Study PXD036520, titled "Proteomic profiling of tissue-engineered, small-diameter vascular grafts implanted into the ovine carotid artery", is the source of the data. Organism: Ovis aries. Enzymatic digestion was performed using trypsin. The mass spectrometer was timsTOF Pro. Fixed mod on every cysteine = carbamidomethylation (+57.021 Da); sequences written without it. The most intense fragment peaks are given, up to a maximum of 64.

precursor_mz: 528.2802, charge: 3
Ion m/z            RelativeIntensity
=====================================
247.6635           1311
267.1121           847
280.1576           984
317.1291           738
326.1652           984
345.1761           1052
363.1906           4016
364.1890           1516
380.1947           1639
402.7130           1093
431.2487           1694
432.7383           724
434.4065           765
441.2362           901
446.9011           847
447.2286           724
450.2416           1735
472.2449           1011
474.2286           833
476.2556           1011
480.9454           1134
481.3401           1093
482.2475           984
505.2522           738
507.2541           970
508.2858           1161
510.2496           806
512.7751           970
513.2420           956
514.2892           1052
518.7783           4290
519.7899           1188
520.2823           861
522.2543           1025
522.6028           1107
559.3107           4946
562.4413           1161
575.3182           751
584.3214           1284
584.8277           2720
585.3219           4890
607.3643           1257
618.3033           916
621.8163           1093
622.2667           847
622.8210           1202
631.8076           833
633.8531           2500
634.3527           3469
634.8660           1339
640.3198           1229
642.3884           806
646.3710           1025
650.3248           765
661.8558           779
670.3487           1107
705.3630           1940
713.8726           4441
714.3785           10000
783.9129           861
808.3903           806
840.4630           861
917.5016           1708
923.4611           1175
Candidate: (+43.01)-LCVLHEKTPVSEK
Reliability: favoured, 75%
Annotation: {"y3 +SEK": 363.1906, "y5 +PV": 559.3107, "y5++": 280.1576, "y8 +EKT": 917.5016, "y10++ +LH": 584.3214, "y11++ +V": 633.8531, "y12++ +C": 713.8726, "b2 +(+43.01)-LC": 317.1291, "b7": 923.4611, "b8++ +T": 512.7751, "y3-H2O": 345.1761, "y8-H2O++": 450.2416, "y9-H2O++": 518.7783, "y10-H2O++": 575.3182, "y12-NH3++": 705.3630, "parent-NH3+++": 522.6028, "internal-LHE": 380.1947, "internal-LHEK": 508.2858, "internal-CVLH": 510.2496, "y11++ isotope": 634.3527}